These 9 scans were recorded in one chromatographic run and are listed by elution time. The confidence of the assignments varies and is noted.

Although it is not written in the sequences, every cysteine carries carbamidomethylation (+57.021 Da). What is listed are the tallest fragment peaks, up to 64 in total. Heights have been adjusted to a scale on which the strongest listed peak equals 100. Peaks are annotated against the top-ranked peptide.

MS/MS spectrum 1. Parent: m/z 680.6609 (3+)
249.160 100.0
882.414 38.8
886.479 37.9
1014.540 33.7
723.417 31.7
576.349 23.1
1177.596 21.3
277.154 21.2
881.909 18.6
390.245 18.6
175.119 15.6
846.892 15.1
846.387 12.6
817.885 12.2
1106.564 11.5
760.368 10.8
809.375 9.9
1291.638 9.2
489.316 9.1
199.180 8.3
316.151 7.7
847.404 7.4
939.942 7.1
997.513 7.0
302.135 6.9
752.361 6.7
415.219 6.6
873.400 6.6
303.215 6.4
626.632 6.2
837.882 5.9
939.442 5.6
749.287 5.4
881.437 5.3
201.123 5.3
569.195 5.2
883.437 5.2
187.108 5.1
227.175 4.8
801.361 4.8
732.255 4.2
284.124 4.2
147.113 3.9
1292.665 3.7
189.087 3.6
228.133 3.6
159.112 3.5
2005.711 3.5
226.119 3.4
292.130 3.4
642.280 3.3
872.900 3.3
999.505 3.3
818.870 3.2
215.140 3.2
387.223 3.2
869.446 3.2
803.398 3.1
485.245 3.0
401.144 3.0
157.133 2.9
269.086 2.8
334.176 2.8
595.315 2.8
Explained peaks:
- a_2+, 249.160
- y_16++ M+1, 882.414
- y_7+, 886.479
- y_8+, 1014.540
- y_6+, 723.417
- y_5+, 576.349
- y_9+, 1177.596
- b_2+, 277.154
- y_16++, 881.909
- y_3+, 390.245
- y_1+, 175.119
- y_15++ M+1, 846.892
- y_15++, 846.387
- y_14++, 817.885
- y_13++, 760.368
- y_14-NH3++, 809.375
- y_10+, 1291.638
- y_4+, 489.316
- y_8-NH3+, 997.513
- y_16-NH3++, 873.400
- y_2+, 303.215
- y_15-NH3++, 837.882
- internal-SV, 187.108
- internal-SV-CO, 159.112
- internal-YQ, 292.130
- y_16-H2O++, 872.900
- y_7-NH3+, 869.446
- internal-FSV, 334.176
Candidate: YIAGN[+0.9840]GGNNYQYFSVSKR picked at isotope +1 (prob. 90%)

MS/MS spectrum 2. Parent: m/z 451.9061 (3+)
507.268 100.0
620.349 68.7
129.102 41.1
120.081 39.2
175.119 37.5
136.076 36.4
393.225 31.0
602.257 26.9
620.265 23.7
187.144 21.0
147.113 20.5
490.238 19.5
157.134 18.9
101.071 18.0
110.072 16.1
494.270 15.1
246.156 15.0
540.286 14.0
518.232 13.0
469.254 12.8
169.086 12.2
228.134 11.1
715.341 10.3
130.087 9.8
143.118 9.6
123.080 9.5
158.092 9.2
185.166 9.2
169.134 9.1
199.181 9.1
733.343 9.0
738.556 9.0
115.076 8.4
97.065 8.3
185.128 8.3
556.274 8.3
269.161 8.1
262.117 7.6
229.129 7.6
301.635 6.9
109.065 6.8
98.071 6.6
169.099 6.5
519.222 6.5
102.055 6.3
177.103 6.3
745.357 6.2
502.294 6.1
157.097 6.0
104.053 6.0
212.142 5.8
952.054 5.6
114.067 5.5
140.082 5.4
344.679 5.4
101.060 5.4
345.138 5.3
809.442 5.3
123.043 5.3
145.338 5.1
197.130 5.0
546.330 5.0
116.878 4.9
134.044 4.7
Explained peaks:
- y_4+, 507.268
- y_5+, 620.349
- imm F, 120.081
- y_1+, 175.119
- y_3+, 393.225
- b_6-H2O+, 602.257
- b_6+, 620.265
- y_4-NH3+, 490.238
- y_2+, 246.156
- internal-LN, 228.134
- b_7-H2O+, 715.341
- y_1-NH3+, 158.092
- b_7+, 733.343
- b_6-CH4SO+, 556.274
- internal-NF, 262.117
- y_2-NH3+, 229.129
- b_6-H2O++, 301.635
- b_5+, 519.222
- imm M, 104.053
- internal-DGAT, 345.138
Candidate: M[+15.9949]KDGATILNFAR picked at isotope +1 (prob. 98%)

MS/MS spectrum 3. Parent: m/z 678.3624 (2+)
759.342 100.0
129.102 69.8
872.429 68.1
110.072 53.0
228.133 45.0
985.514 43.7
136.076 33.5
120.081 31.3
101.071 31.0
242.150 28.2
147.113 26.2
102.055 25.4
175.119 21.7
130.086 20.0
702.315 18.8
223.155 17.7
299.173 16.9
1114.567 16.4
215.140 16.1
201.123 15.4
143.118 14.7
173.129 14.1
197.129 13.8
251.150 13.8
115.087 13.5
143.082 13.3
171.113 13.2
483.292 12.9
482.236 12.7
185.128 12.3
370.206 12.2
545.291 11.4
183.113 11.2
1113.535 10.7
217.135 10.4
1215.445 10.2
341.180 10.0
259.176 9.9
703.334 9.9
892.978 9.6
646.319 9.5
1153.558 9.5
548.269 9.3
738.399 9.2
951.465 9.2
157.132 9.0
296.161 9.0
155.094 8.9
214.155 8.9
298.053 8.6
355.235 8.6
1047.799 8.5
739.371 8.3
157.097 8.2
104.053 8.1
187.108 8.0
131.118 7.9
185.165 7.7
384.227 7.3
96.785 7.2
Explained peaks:
- y_7+, 759.342
- y_8+, 872.429
- internal-LGG, 228.133
- y_9+, 985.514
- imm Y, 136.076
- imm Q, 101.071
- b_3+, 242.150
- y_1+, 175.119
- y_6+, 702.315
- internal-AVQ, 299.173
- a_2+, 115.087
- b_2+, 143.082
- b_5+, 483.292
- y_4+, 482.236
- b_4+, 370.206
- a_3+, 214.155
- internal-QLL, 355.235
Candidate: AAVQLLGGYGYSR picked at isotope +1 (prob. 99%)

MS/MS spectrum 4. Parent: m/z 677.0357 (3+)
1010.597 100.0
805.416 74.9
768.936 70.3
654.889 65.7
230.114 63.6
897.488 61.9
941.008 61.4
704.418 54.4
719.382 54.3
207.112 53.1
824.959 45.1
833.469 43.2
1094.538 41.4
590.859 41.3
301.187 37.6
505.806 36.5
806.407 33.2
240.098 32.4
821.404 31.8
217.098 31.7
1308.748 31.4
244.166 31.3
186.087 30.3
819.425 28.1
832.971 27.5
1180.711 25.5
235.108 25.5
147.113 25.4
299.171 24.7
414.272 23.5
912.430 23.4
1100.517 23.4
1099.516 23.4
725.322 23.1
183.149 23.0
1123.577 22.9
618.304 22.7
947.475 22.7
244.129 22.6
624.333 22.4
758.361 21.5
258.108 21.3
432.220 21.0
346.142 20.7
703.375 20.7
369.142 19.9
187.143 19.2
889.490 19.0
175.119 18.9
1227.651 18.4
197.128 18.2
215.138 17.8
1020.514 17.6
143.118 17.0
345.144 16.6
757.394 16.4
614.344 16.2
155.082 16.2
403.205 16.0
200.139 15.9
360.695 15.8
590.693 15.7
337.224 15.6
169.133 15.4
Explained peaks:
- y_9+, 1010.597
- y_14++, 768.936
- y_12++, 654.889
- internal-EQ-CO, 230.114
- y_16++, 897.488
- y_17++, 941.008
- y_13++, 704.418
- a_2+, 207.112
- y_15++ M+1, 833.469
- y_11++, 590.859
- y_3+, 301.187
- y_9++, 505.806
- internal-EQ-H2O, 240.098
- b_2-H2O+, 217.098
- y_12+, 1308.748
- y_2+, 244.166
- internal-QG, 186.087
- y_15++, 832.971
- y_11+, 1180.711
- b_2+, 235.108
- y_1+, 147.113
- internal-QGI, 299.171
- y_4+, 414.272
- internal-EQ, 258.108
- b_3-H2O+, 346.142
- internal-GP, 155.082
Candidate: FSEQEVQGIPTRIEIGPK picked at isotope +1 (prob. 99%)

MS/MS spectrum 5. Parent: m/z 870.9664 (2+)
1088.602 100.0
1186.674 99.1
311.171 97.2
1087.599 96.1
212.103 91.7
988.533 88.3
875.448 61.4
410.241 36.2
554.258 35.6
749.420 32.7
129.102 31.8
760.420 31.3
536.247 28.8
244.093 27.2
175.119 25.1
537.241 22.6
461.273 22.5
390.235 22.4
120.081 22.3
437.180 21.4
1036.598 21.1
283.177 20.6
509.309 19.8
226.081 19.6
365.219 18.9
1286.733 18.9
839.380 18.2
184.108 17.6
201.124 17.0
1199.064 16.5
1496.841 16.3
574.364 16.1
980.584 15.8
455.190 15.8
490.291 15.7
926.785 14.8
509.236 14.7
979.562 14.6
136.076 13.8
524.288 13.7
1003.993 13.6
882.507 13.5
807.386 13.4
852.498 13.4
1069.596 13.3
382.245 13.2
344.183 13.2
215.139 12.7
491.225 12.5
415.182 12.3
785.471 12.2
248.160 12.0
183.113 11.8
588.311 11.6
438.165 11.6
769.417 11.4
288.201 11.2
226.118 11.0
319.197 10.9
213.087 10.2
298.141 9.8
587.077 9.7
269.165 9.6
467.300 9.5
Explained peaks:
- y_11+ M+1, 1088.602
- y_12+, 1186.674
- internal-PNV, 311.171
- y_11+, 1087.599
- internal-NP, 212.103
- y_10+, 988.533
- y_9+, 875.448
- internal-PNVV, 410.241
- b_5+, 554.258
- y_1-H2O+, 129.102
- y_8+, 760.420
- b_5-H2O+, 536.247
- b_2+, 244.093
- y_5+, 461.273
- y_4+, 390.235
- b_4-H2O+, 437.180
- internal-PNVVV, 509.309
- b_2-H2O+, 226.081
- internal-NP-CO, 184.108
- y_15+, 1496.841
- y_6+, 574.364
- b_4+, 455.190
- y_11-H2O+, 1069.596
- internal-LDAD, 415.182
- y_2+, 248.160
- b_4-NH3+, 438.165
- y_3+, 319.197
Candidate: ENPNVVVLDADLAAATK picked at isotope +1 (prob. 99%)

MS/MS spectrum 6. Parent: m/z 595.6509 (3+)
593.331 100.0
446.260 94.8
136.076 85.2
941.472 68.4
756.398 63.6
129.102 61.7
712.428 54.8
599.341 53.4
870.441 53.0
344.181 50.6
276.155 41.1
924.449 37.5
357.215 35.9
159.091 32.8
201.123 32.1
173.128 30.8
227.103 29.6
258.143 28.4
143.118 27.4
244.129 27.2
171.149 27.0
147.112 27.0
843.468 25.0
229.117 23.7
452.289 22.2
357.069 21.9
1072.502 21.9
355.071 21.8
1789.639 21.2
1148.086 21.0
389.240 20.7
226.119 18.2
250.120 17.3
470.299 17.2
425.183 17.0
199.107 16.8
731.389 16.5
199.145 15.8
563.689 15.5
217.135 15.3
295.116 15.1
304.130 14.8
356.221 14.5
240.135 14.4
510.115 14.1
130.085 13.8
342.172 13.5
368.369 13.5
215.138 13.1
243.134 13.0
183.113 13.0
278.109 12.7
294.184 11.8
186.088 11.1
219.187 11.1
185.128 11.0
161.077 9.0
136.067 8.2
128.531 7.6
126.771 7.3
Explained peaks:
- y_5+, 593.331
- y_4+, 446.260
- imm Y, 136.076
- y_8+, 941.472
- y_6+, 756.398
- y_1-H2O+, 129.102
- b_6+, 712.428
- b_5+, 599.341
- y_7+, 870.441
- y_2+, 276.155
- y_8-NH3+, 924.449
- b_3+, 357.215
- a_2+, 201.123
- y_2-H2O+, 258.143
- internal-DK, 244.129
- y_1+, 147.112
- b_7+, 843.468
- b_2+, 229.117
- b_4-H2O+, 452.289
- y_9+, 1072.502
- y_3+, 389.240
- b_4+, 470.299
- internal-NYF, 425.183
- internal-IEL, 356.221
- y_1-NH3+, 130.085
- internal-IE-CO, 215.138
- internal-IE, 243.134
- internal-AN, 186.088
Candidate: IDKIELMANYFGIEK picked at isotope +1 (prob. 99%)

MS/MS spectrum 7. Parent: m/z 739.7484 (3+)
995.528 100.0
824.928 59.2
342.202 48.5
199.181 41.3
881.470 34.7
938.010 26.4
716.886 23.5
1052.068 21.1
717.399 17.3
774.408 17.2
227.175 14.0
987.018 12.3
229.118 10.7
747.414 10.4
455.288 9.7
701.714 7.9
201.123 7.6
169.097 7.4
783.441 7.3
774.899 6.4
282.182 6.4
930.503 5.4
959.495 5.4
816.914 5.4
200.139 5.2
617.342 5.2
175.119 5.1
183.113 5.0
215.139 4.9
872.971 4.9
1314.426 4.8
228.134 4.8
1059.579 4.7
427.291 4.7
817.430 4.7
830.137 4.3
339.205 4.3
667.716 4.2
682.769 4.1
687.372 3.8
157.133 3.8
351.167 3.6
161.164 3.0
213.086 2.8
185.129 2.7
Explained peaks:
- y_17++, 995.528
- y_14++, 824.928
- b_3+, 342.202
- a_2+, 199.181
- y_15++, 881.470
- y_16++, 938.010
- y_12++, 716.886
- y_18++, 1052.068
- y_13++, 774.408
- b_2+, 227.175
- y_17-NH3++, 987.018
- internal-ID, 229.118
- y_6+, 747.414
- b_4+, 455.288
- y_18+++, 701.714
- internal-SI, 201.123
- y_1+, 175.119
- internal-SI-H2O, 183.113
- internal-IT, 215.139
- a_4+, 427.291
Candidate: IIDLITDSIKELDRETVSR picked at isotope +1 (prob. 99%)

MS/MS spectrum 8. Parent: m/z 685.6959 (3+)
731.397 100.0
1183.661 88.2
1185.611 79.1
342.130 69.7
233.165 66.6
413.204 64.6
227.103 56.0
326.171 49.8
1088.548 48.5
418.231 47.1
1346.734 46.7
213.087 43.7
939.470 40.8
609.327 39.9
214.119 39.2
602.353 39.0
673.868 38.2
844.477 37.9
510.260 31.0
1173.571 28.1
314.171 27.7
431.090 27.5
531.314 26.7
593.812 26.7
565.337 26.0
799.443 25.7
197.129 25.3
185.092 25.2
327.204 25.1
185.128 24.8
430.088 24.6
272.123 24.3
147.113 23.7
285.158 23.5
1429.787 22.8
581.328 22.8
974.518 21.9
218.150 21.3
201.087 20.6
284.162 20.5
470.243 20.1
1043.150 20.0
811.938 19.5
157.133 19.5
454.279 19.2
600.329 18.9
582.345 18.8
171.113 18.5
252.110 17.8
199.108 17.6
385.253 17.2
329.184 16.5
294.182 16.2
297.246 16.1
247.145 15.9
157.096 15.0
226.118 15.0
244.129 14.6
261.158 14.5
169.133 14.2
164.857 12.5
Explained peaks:
- y_7+, 731.397
- y_11+, 1185.611
- internal-PDE, 342.130
- a_2+, 233.165
- internal-PEVS, 413.204
- internal-PEV, 326.171
- y_10+, 1088.548
- y_4+, 418.231
- internal-PEVSPV, 609.327
- y_6+, 602.353
- y_8+, 844.477
- internal-PEVSP, 510.260
- internal-IEA, 314.171
- y_5+, 531.314
- internal-AEA, 272.123
- y_1+, 147.113
- y_2+, 218.150
- internal-VSP, 284.162
- y_3-H2O+, 329.184
- internal-PVP, 294.182
- b_2+, 261.158
Candidate: FIPEVSPVPDEIEAIAEAK picked at isotope +1 (prob. 99%)

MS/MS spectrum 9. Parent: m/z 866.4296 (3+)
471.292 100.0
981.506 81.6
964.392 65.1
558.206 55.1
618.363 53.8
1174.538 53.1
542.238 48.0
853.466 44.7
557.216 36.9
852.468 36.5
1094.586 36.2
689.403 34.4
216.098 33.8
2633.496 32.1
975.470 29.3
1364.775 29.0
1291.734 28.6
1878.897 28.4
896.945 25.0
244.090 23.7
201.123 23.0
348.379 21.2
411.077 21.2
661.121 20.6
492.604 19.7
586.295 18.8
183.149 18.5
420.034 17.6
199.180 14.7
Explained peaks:
- y_5+, 471.292
- y_9+, 981.506
- b_8+, 964.392
- y_6+, 618.363
- b_10+, 1174.538
- y_8+ M+1, 853.466
- y_8+, 852.468
- y_10+, 1094.586
- y_7+, 689.403
- internal-SQ, 216.098
- b_2+, 201.123
Candidate: VTFDQDEEPLISQIEYAFPAGVK picked at isotope +1 (prob. 45%); alternatively VTFDQDEEPLISQ[+0.9840]IEYAFPAGVK (prob. 45%)
The extra dalton could be deamidation or an isotope peak.

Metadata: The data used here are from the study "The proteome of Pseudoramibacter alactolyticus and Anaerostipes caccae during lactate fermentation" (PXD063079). The study's record names Anaerostipes caccae and Pseudoramibacter alactolyticus. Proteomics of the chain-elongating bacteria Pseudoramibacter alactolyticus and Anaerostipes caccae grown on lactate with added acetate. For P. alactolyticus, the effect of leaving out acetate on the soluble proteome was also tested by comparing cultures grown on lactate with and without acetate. Experimental condition: material: cells; time: mid-exponential phase. The protein sample was treated with trypsin for digestion. Instrument: Q Exactive; fragmentation: HCD.